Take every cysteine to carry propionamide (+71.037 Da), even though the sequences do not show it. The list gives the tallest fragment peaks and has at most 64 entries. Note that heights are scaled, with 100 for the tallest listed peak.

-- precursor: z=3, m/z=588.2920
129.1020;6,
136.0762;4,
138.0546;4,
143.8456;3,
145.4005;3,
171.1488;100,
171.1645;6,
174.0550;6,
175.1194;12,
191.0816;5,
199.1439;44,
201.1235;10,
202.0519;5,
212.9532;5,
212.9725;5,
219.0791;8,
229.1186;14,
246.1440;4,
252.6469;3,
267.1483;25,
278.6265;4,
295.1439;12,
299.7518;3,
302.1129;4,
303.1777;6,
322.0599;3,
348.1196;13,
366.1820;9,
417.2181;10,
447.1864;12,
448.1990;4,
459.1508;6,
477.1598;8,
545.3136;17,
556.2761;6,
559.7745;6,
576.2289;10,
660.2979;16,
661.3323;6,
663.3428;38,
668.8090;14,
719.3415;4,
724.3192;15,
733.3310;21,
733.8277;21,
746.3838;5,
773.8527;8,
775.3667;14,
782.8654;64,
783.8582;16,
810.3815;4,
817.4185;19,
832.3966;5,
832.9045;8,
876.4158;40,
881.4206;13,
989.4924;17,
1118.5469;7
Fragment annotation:
171.1488 a2
175.1194 y1
199.1439 b2
201.1235 internal VE-CO
229.1186 internal VE
303.1777 y2
348.1196 internal EW[Dioxidation]
417.2181 y3
447.1864 internal VEW[Dioxidation]
459.1508 internal EW[Dioxidation]E-H2O
477.1598 internal EW[Dioxidation]E
545.3136 y4
559.7745 y9^2
576.2289 internal VEW[Dioxidation]E
660.2979 y10-NH3^2
668.8090 y10^2
724.3192 y11-H2O^2
733.3310 y11^2
733.8277 y11^2 iso1
773.8527 y12-H2O^2
775.3667 y6
782.8654 y12^2
832.3966 y13^2
832.9045 y13^2 iso1
876.4158 y7
989.4924 y8
1118.5469 y9
Ranking:
1. VVVEW[Dioxidation]ELTDDKNQR (prob. 90%)
Mods: dioxidation on W5
Chemical formula: C75H119N21O28
Monoisotopic mass: 1761.8533 Da
Mass error: +0.5 ppm
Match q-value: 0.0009
Observed mass: 1761.854 Da

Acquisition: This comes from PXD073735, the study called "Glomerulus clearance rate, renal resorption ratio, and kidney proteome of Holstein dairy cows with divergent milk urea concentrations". Taxon: Bos taurus. Sample details: strain: German Holstein; material: kidney cortex and medulla; medium: total mixed ration, 15% crude protein. Digestion was done with trypsin. The instrument used was Q Exactive HF.